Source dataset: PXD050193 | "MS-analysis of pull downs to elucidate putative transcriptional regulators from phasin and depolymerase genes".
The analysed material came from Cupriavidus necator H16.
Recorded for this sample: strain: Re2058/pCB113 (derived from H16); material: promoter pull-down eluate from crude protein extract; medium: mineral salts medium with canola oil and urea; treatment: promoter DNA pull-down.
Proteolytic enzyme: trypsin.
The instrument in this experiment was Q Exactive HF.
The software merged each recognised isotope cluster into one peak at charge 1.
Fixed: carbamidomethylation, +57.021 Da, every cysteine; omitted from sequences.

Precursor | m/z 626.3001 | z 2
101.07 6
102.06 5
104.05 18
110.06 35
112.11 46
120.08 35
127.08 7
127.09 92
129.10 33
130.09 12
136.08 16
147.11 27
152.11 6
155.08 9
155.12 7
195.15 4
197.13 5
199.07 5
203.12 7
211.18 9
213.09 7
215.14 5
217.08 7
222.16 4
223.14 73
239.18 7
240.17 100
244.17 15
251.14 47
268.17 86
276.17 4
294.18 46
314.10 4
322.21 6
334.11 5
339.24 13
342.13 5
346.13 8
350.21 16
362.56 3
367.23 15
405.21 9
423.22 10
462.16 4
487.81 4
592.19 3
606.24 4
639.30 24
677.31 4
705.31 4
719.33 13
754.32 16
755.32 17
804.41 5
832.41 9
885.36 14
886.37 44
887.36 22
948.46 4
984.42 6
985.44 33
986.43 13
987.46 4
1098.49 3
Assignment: (+26.02)-QLVMDSEEFK
Est. probability: 85%
PTMs: an acetaldehyde adduct on the N-terminus
Monoisotopic mass: 1250.5853 Da
Precursor mass error: +0.3 ppm
Matched intensity: 59%
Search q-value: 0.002
Measured neutral mass: 1250.586 Da
Annotation: 101.07 (immonium Q) | 102.06 (immonium E) | 104.05 (immonium M) | 120.08 (immonium F) | 127.09 (a(1)) | 129.10 (y(1)-H2O) | 130.09 (y(1)-NH3) | 147.11 (y(1)) | 155.08 (b(1)) | 199.07 (int SE-H2O) | 217.08 (int SE) | 240.17 (a(2)) | 251.14 (b(2)-NH3) | 268.17 (b(2)) | 276.17 (y(2)-H2O) | 294.18 (y(2)) | 334.11 (int MDS) | 339.24 (a(3)) | 346.13 (int SEE) | 350.21 (b(3)-NH3) | 367.23 (b(3)) | 405.21 (y(3)-H2O) | 423.22 (y(3)) | 639.30 (y(5)) | 754.32 (y(6)) | 885.36 (y(7))